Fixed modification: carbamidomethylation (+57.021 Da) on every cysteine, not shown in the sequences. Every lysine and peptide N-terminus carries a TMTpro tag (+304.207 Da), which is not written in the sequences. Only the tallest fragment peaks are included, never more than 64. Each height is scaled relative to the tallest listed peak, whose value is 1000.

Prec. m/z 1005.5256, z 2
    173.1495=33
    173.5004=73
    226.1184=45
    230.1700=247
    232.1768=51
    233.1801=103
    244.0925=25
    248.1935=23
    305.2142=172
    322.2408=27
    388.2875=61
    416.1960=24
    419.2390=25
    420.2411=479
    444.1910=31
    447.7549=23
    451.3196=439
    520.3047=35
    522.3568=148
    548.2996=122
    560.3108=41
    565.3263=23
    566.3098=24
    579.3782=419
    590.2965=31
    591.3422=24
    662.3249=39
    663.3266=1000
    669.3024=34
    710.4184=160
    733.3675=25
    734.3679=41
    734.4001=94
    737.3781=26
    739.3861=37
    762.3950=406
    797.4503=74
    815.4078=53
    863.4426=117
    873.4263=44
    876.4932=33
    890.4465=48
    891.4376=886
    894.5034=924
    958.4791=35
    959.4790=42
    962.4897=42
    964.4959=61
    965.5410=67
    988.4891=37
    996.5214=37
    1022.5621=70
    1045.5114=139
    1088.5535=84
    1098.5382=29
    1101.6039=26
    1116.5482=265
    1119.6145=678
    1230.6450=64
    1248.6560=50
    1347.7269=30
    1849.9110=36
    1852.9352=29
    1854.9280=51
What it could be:
1. DQDVEPGAPSMGAK	very strong
Chemical formula: C73[13C]14H142N18[15N]4O29S; Precursor error: -0.9 ppm; Bonds covered: 13 of 13; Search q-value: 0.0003; Order not fixed by the main ion series: none
Assignments: y1 451.3196; y2 522.3568; y3 579.3782; y4 710.4184; y5 797.4503; y6 894.5034; y7 965.5410; y8 1022.5621; y9 1119.6145; y9^2 560.3108; y10 1248.6560; y11 1347.7269; b1 420.2411; b2 548.2996; b3 663.3266; b4 762.3950; b5 891.4376; b6 988.4891; b7 1045.5114; b8 1116.5482; y6-18 876.4932; y9-18 1101.6039; y10-18 1230.6450; b5-18 873.4263; b8-18 1098.5382; a2 520.3047; a4 734.4001; a5 863.4426; a8 1088.5535; precursor-18^2 996.5214; internal-PGA 226.1184; internal-QD 244.0925; internal-PSMGA 444.1910; tag ion 305.2142

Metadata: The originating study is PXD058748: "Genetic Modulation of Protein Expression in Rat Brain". Derived from Rattus norvegicus. Experimental condition: material: whole brain. Enzymatic digestion was performed using trypsin. Fragmentation by HCD; spectra measured on Orbitrap Fusion.